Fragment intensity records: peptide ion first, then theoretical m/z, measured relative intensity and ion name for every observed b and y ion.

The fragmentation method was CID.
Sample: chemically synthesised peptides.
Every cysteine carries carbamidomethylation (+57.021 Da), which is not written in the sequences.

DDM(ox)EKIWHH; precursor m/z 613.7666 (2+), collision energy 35
peak_mz: 293.14; relInt: 10; ann: y2
peak_mz: 378.10; relInt: 12; ann: b3
peak_mz: 425.22; relInt: 3; ann: y6++
peak_mz: 467.70; relInt: 10; ann: b7++
peak_mz: 479.21; relInt: 31; ann: y3
peak_mz: 498.74; relInt: 69; ann: y7++
peak_mz: 507.14; relInt: 21; ann: b4
peak_mz: 536.23; relInt: 14; ann: b8++
peak_mz: 556.25; relInt: 100; ann: y8++
peak_mz: 592.30; relInt: 59; ann: y4
peak_mz: 635.23; relInt: 5; ann: b5
peak_mz: 720.39; relInt: 17; ann: y5
peak_mz: 748.32; relInt: 28; ann: b6
peak_mz: 849.44; relInt: 10; ann: y6
peak_mz: 934.40; relInt: 29; ann: b7
peak_mz: 1071.46; relInt: 100; ann: b8

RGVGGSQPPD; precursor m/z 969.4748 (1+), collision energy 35
peak_mz: 313.20; relInt: 2; ann: b3
peak_mz: 328.15; relInt: 19; ann: y3
peak_mz: 370.22; relInt: 2; ann: b4
peak_mz: 427.24; relInt: 4; ann: b5
peak_mz: 456.21; relInt: 1; ann: y4
peak_mz: 514.27; relInt: 22; ann: b6
peak_mz: 600.26; relInt: 3; ann: y6
peak_mz: 642.33; relInt: 100; ann: b7
peak_mz: 739.38; relInt: 4; ann: b8
peak_mz: 813.37; relInt: 7; ann: y9
peak_mz: 836.44; relInt: 23; ann: b9

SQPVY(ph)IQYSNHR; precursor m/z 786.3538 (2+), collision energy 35
peak_mz: 426.22; relInt: 1; ann: y3
peak_mz: 513.25; relInt: 5; ann: y4
peak_mz: 580.75; relInt: 1; ann: y8++
peak_mz: 655.25; relInt: 2; ann: b5
peak_mz: 676.32; relInt: 5; ann: y5
peak_mz: 678.81; relInt: 100; ann: y10++
peak_mz: 742.84; relInt: 5; ann: y11++
peak_mz: 768.33; relInt: 18; ann: b6
peak_mz: 804.37; relInt: 4; ann: y6
peak_mz: 896.39; relInt: 1; ann: b7
peak_mz: 917.46; relInt: 5; ann: y7
peak_mz: 1059.45; relInt: 2; ann: b8
peak_mz: 1160.49; relInt: 5; ann: y8
peak_mz: 1356.61; relInt: 11; ann: y10

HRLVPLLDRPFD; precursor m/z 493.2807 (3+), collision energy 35
peak_mz: 204.13; relInt: 4; ann: b3++
peak_mz: 253.66; relInt: 22; ann: b4++
peak_mz: 281.11; relInt: 2; ann: y2
peak_mz: 294.17; relInt: 5; ann: b2
peak_mz: 302.19; relInt: 88; ann: b5++
peak_mz: 325.15; relInt: 2; ann: y5++
peak_mz: 358.73; relInt: 100; ann: b6++
peak_mz: 378.17; relInt: 11; ann: y3
peak_mz: 381.69; relInt: 30; ann: y6++
peak_mz: 407.25; relInt: 8; ann: b3
peak_mz: 415.27; relInt: 99; ann: b7++
peak_mz: 438.23; relInt: 2; ann: y7++
peak_mz: 472.79; relInt: 36; ann: b8++
peak_mz: 486.76; relInt: 66; ann: y8++
peak_mz: 506.32; relInt: 65; ann: b4
peak_mz: 534.27; relInt: 16; ann: y4
peak_mz: 550.84; relInt: 19; ann: b9++
peak_mz: 592.84; relInt: 1; ann: y10++
peak_mz: 599.36; relInt: 4; ann: b10++
peak_mz: 603.37; relInt: 2; ann: b5
peak_mz: 649.29; relInt: 92; ann: y5
peak_mz: 670.89; relInt: 3; ann: y11++
peak_mz: 672.90; relInt: 46; ann: b11++
peak_mz: 716.46; relInt: 38; ann: b6
peak_mz: 762.38; relInt: 87; ann: y6
peak_mz: 875.46; relInt: 11; ann: y7
peak_mz: 972.51; relInt: 8; ann: y8

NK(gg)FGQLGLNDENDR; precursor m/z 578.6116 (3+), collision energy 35
peak_mz: 175.12; relInt: 1; ann: y1
peak_mz: 290.15; relInt: 3; ann: y2
peak_mz: 324.63; relInt: 2; ann: y5++
peak_mz: 345.17; relInt: 2; ann: b5++
peak_mz: 357.19; relInt: 48; ann: b2
peak_mz: 381.65; relInt: 19; ann: y6++
peak_mz: 401.71; relInt: 7; ann: b6++
peak_mz: 404.19; relInt: 12; ann: y3
peak_mz: 430.22; relInt: 12; ann: b7++
peak_mz: 438.20; relInt: 14; ann: y7++
peak_mz: 466.71; relInt: 18; ann: y8++
peak_mz: 486.77; relInt: 31; ann: b8++
peak_mz: 504.26; relInt: 25; ann: b3
peak_mz: 523.25; relInt: 24; ann: y9++
peak_mz: 533.23; relInt: 21; ann: y4
peak_mz: 543.79; relInt: 24; ann: b9++
peak_mz: 561.28; relInt: 13; ann: b4
peak_mz: 587.28; relInt: 2; ann: y10++
peak_mz: 601.30; relInt: 16; ann: b10++
peak_mz: 615.79; relInt: 27; ann: y11++
peak_mz: 648.26; relInt: 36; ann: y5
peak_mz: 665.82; relInt: 6; ann: b11++
peak_mz: 689.34; relInt: 100; ann: b5
peak_mz: 722.84; relInt: 3; ann: b12++
peak_mz: 762.30; relInt: 67; ann: y6
peak_mz: 780.36; relInt: 4; ann: b13++
peak_mz: 802.42; relInt: 18; ann: b6
peak_mz: 810.39; relInt: 3; ann: y13++
peak_mz: 859.44; relInt: 18; ann: b7
peak_mz: 875.39; relInt: 9; ann: y7
peak_mz: 932.41; relInt: 14; ann: y8
peak_mz: 972.53; relInt: 10; ann: b8
peak_mz: 1045.49; relInt: 2; ann: y9

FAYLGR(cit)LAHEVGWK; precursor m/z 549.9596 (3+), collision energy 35
peak_mz: 219.11; relInt: 10; ann: b2
peak_mz: 378.20; relInt: 1; ann: y6++
peak_mz: 382.18; relInt: 8; ann: b3
peak_mz: 413.71; relInt: 1; ann: y7++
peak_mz: 470.26; relInt: 3; ann: y8++
peak_mz: 495.26; relInt: 6; ann: b4
peak_mz: 577.31; relInt: 39; ann: y10++
peak_mz: 633.85; relInt: 22; ann: y11++
peak_mz: 715.38; relInt: 100; ann: y12++
peak_mz: 751.38; relInt: 9; ann: b13++

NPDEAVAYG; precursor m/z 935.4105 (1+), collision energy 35
peak_mz: 310.14; relInt: 1; ann: y3
peak_mz: 456.17; relInt: 2; ann: b4
peak_mz: 527.21; relInt: 9; ann: b5
peak_mz: 609.29; relInt: 13; ann: y6
peak_mz: 626.28; relInt: 28; ann: b6
peak_mz: 697.32; relInt: 50; ann: b7
peak_mz: 821.37; relInt: 3; ann: y8
peak_mz: 860.38; relInt: 100; ann: b8

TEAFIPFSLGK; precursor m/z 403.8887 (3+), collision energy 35
peak_mz: 147.11; relInt: 2; ann: y1
peak_mz: 159.11; relInt: 1; ann: y3++
peak_mz: 204.13; relInt: 3; ann: y2
peak_mz: 231.10; relInt: 6; ann: b2
peak_mz: 276.16; relInt: 2; ann: y5++
peak_mz: 302.13; relInt: 4; ann: b3
peak_mz: 317.22; relInt: 5; ann: y3
peak_mz: 324.69; relInt: 100; ann: y6++
peak_mz: 381.23; relInt: 3; ann: y7++
peak_mz: 449.20; relInt: 35; ann: b4
peak_mz: 490.28; relInt: 5; ann: y9++
peak_mz: 551.32; relInt: 6; ann: y5
peak_mz: 562.29; relInt: 48; ann: b5
peak_mz: 648.37; relInt: 23; ann: y6
peak_mz: 659.34; relInt: 2; ann: b6

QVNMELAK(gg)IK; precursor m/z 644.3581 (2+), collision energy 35
peak_mz: 228.13; relInt: 12; ann: b2
peak_mz: 260.20; relInt: 32; ann: y2
peak_mz: 342.18; relInt: 17; ann: b3
peak_mz: 473.22; relInt: 8; ann: b4
peak_mz: 473.77; relInt: 12; ann: y7++
peak_mz: 502.33; relInt: 75; ann: y3
peak_mz: 514.76; relInt: 3; ann: b8++
peak_mz: 530.79; relInt: 24; ann: y8++
peak_mz: 571.31; relInt: 3; ann: b9++
peak_mz: 573.37; relInt: 100; ann: y4
peak_mz: 580.33; relInt: 6; ann: y9++
peak_mz: 602.26; relInt: 11; ann: b5
peak_mz: 686.46; relInt: 89; ann: y5
peak_mz: 715.34; relInt: 10; ann: b6
peak_mz: 786.38; relInt: 11; ann: b7
peak_mz: 815.50; relInt: 76; ann: y6
peak_mz: 946.54; relInt: 25; ann: y7
peak_mz: 1028.52; relInt: 13; ann: b8
peak_mz: 1060.58; relInt: 90; ann: y8
peak_mz: 1141.60; relInt: 16; ann: b9
peak_mz: 1159.65; relInt: 2; ann: y9

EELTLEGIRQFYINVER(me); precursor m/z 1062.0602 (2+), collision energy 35
peak_mz: 372.18; relInt: 1; ann: b3
peak_mz: 417.25; relInt: 2; ann: y3
peak_mz: 473.22; relInt: 1; ann: b4
peak_mz: 521.28; relInt: 1; ann: b9++
peak_mz: 531.29; relInt: 8; ann: y4
peak_mz: 585.31; relInt: 1; ann: b10++
peak_mz: 586.31; relInt: 2; ann: b5
peak_mz: 619.84; relInt: 3; ann: y9++
peak_mz: 644.37; relInt: 9; ann: y5
peak_mz: 676.38; relInt: 4; ann: y10++
peak_mz: 704.89; relInt: 100; ann: y11++
peak_mz: 715.35; relInt: 3; ann: b6
peak_mz: 769.41; relInt: 3; ann: y12++
peak_mz: 772.37; relInt: 2; ann: b7
peak_mz: 796.92; relInt: 1; ann: b13++
peak_mz: 807.44; relInt: 12; ann: y6
peak_mz: 825.95; relInt: 3; ann: y13++
peak_mz: 853.94; relInt: 2; ann: b14++
peak_mz: 876.48; relInt: 4; ann: y14++
peak_mz: 885.46; relInt: 1; ann: b8
peak_mz: 903.48; relInt: 2; ann: b15++
peak_mz: 933.02; relInt: 83; ann: y15++
peak_mz: 954.50; relInt: 19; ann: y7
peak_mz: 968.00; relInt: 1; ann: b16++
peak_mz: 997.54; relInt: 50; ann: y16++
peak_mz: 1041.56; relInt: 14; ann: b9
peak_mz: 1082.56; relInt: 15; ann: y8
peak_mz: 1169.62; relInt: 5; ann: b10
peak_mz: 1238.66; relInt: 1; ann: y9
peak_mz: 1316.68; relInt: 11; ann: b11
peak_mz: 1408.77; relInt: 2; ann: y11
peak_mz: 1479.75; relInt: 10; ann: b12
peak_mz: 1592.83; relInt: 13; ann: b13
peak_mz: 1706.87; relInt: 3; ann: b14
peak_mz: 1805.94; relInt: 3; ann: b15
peak_mz: 1934.99; relInt: 29; ann: b16

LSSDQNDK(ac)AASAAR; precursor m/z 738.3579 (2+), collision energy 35
peak_mz: 246.16; relInt: 15; ann: y2
peak_mz: 317.19; relInt: 32; ann: y3
peak_mz: 358.71; relInt: 5; ann: y7++
peak_mz: 403.18; relInt: 13; ann: b4
peak_mz: 404.23; relInt: 100; ann: y4
peak_mz: 416.22; relInt: 4; ann: y8++
peak_mz: 473.24; relInt: 3; ann: y9++
peak_mz: 475.26; relInt: 94; ann: y5
peak_mz: 501.23; relInt: 4; ann: b9++
peak_mz: 531.24; relInt: 13; ann: b5
peak_mz: 537.27; relInt: 13; ann: y10++
peak_mz: 546.30; relInt: 77; ann: y6
peak_mz: 580.26; relInt: 7; ann: b11++
peak_mz: 594.78; relInt: 21; ann: y11++
peak_mz: 638.30; relInt: 63; ann: y12++
peak_mz: 645.28; relInt: 15; ann: b6
peak_mz: 651.30; relInt: 9; ann: b13++
peak_mz: 681.82; relInt: 16; ann: y13++
peak_mz: 716.40; relInt: 84; ann: y7
peak_mz: 760.31; relInt: 16; ann: b7
peak_mz: 831.43; relInt: 46; ann: y8
peak_mz: 930.42; relInt: 15; ann: b8
peak_mz: 945.47; relInt: 66; ann: y9
peak_mz: 1001.45; relInt: 18; ann: b9
peak_mz: 1072.49; relInt: 33; ann: b10
peak_mz: 1073.53; relInt: 32; ann: y10
peak_mz: 1159.52; relInt: 10; ann: b11
peak_mz: 1188.56; relInt: 9; ann: y11
peak_mz: 1230.56; relInt: 9; ann: b12
peak_mz: 1275.59; relInt: 13; ann: y12
peak_mz: 1301.60; relInt: 12; ann: b13
peak_mz: 1362.62; relInt: 1; ann: y13

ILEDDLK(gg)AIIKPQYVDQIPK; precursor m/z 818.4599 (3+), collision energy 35
peak_mz: 243.16; relInt: 2; ann: y4++
peak_mz: 244.17; relInt: 5; ann: y2
peak_mz: 356.22; relInt: 2; ann: b3
peak_mz: 357.25; relInt: 3; ann: y3
peak_mz: 471.24; relInt: 5; ann: b4
peak_mz: 485.31; relInt: 9; ann: y4
peak_mz: 495.77; relInt: 1; ann: y8++
peak_mz: 506.77; relInt: 2; ann: b8++
peak_mz: 544.29; relInt: 18; ann: y9++
peak_mz: 563.31; relInt: 2; ann: b9++
peak_mz: 586.27; relInt: 7; ann: b5
peak_mz: 600.34; relInt: 8; ann: y5
peak_mz: 608.34; relInt: 36; ann: y10++
peak_mz: 619.85; relInt: 2; ann: b10++
peak_mz: 664.88; relInt: 15; ann: y11++
peak_mz: 683.90; relInt: 8; ann: b11++
peak_mz: 699.36; relInt: 15; ann: b6
peak_mz: 721.42; relInt: 14; ann: y12++
peak_mz: 732.43; relInt: 9; ann: b12++
peak_mz: 756.94; relInt: 25; ann: y13++
peak_mz: 796.46; relInt: 12; ann: b13++
peak_mz: 862.47; relInt: 7; ann: y7
peak_mz: 877.99; relInt: 31; ann: b14++
peak_mz: 927.52; relInt: 5; ann: b15++
peak_mz: 934.55; relInt: 17; ann: y15++
peak_mz: 941.49; relInt: 12; ann: b7
peak_mz: 985.04; relInt: 10; ann: b16++
peak_mz: 990.53; relInt: 6; ann: y8
peak_mz: 992.07; relInt: 16; ann: y16++
peak_mz: 1012.53; relInt: 10; ann: b8
peak_mz: 1049.58; relInt: 18; ann: y17++
peak_mz: 1087.58; relInt: 31; ann: y9
peak_mz: 1105.61; relInt: 31; ann: b18++
peak_mz: 1114.10; relInt: 100; ann: y18++
peak_mz: 1125.61; relInt: 13; ann: b9
peak_mz: 1154.13; relInt: 6; ann: b19++
peak_mz: 1170.64; relInt: 12; ann: y19++
peak_mz: 1215.67; relInt: 3; ann: y10
peak_mz: 1238.70; relInt: 17; ann: b10
peak_mz: 1328.76; relInt: 1; ann: y11
peak_mz: 1366.79; relInt: 3; ann: b11